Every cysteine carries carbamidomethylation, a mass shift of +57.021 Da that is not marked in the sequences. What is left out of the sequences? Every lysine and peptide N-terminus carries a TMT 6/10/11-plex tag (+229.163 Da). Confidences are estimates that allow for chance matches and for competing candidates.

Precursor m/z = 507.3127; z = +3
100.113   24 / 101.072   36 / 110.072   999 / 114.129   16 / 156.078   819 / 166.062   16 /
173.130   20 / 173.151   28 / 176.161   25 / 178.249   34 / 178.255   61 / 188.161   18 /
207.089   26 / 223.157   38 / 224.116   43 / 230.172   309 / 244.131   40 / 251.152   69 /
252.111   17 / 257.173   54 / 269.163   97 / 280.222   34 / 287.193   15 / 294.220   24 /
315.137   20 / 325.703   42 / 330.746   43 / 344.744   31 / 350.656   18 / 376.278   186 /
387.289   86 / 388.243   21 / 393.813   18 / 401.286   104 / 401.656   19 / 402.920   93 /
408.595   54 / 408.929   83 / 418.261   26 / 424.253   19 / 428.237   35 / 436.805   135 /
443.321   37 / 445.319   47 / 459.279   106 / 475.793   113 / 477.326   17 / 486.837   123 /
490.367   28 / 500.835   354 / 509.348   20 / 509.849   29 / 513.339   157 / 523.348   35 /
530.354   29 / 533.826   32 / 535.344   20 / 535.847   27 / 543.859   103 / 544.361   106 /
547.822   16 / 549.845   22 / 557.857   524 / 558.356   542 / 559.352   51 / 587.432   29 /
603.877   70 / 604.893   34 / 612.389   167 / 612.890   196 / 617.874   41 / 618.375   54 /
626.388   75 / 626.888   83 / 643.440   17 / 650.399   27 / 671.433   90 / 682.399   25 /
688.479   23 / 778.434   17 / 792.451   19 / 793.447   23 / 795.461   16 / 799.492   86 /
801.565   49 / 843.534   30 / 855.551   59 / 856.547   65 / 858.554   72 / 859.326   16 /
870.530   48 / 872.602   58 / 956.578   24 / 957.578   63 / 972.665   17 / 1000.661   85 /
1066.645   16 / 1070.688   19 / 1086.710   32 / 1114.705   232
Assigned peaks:
376.278: y(1)
513.339: y(2)
257.173: y(2)^2
650.399: y(3)
325.703: y(3)^2
388.243: b(2)
459.279: b(3)
671.433: b(5)
799.492: b(6)
870.530: b(7)
643.440: a(5)
101.072: imm(Q)
110.072: imm(H)
230.172: intact tag
First choice: SAAVIQAHHK, highly likely, 90%
Modified residues: only the fixed ones
Chemical formula: C62[13C]8H116N18[15N]2O17
Mass error: +8.3 ppm
Intensity explained: 26%
Cleavages seen: 7 of 9
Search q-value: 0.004
Protein match: CRISPR-associated HD domain protein (Dhaf_2186, B8FSK9)
Organism: Desulfitobacterium hafniense
Observed mass: 1518.916 Da
Peptide ends: one end was not made by the enzyme
Residues the ladder does not order: S1-A2, V4-I5

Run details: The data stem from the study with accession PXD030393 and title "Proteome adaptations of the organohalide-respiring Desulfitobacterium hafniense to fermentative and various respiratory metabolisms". Sample: Desulfitobacterium hafniense DCB-2. The digestion used trypsin. Spectra were recorded on Orbitrap Fusion Lumos using HCD fragmentation.